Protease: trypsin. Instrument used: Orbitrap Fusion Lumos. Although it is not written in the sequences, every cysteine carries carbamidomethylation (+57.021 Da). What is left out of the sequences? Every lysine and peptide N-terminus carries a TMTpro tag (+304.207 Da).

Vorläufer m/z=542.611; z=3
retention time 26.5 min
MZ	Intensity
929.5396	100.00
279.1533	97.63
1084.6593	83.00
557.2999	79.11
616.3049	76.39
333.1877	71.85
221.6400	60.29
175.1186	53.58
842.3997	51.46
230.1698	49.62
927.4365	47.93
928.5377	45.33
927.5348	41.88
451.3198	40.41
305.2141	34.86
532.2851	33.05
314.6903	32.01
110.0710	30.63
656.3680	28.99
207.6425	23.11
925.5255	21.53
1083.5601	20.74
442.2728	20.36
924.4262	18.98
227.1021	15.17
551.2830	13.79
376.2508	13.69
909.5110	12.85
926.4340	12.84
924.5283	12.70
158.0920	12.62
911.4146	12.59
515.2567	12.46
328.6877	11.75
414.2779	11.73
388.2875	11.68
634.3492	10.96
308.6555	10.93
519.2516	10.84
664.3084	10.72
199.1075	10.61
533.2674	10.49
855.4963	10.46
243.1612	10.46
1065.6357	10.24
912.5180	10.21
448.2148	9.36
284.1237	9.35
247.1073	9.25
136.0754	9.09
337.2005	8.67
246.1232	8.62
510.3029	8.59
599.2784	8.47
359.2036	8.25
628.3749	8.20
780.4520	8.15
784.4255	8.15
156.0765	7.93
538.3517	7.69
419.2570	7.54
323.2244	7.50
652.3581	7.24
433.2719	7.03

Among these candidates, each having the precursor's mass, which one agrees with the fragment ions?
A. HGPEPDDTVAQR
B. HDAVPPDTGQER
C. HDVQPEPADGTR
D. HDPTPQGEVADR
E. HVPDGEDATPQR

Selected: C, HDVQPEPADGTR. The number of matched b and y ions is 3 for A, 5 for B, 14 for C, 5 for D and 3 for E.

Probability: 99%
What each peak is:
110.0710  Imm-H
158.0920  y1-NH3+
175.1186  y1+
199.1075  internal-PE-CO
221.6400  b1++
227.1021  internal-PE
279.1533  b2++
284.1237  internal-PAD
305.2141  cleaved tag
308.6555  y6++
328.6877  b3++
333.1877  y3+
414.2779  a1+
442.2728  b1+
448.2148  y4+
519.2516  y5+
557.2999  b2+
599.2784  y6-NH3+
616.3049  y6+
628.3749  a3+
656.3680  b3+
784.4255  b4+
842.3997  y8+